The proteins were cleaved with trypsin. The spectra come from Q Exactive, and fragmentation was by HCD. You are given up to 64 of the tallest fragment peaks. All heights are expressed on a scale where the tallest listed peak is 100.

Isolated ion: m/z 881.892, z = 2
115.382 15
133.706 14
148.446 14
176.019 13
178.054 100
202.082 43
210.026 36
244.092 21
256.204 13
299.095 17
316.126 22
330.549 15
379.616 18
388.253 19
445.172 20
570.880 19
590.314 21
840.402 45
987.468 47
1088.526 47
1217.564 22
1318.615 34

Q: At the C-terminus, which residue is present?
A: K = lysine.

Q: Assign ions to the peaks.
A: {"388.253": "y3", "590.314": "y5", "840.402": "y7", "987.468": "y8", "1088.526": "y9", "1217.564": "y10", "1318.615": "y11", "202.082": "b2", "316.126": "b3", "445.172": "b4", "299.095": "b3-17", "244.092": "internal NE"}

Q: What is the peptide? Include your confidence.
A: SNNETETFSYSDLQK, firm, 99%

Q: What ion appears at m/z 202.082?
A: The ion b2 gives the peak at m/z 202.082; it corresponds to the first 2 residues (SN), charge 1+.

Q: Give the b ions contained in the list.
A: b2, b3 and b4.

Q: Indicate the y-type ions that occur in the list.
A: y3, y5, y7, y8, y9, y10 and y11.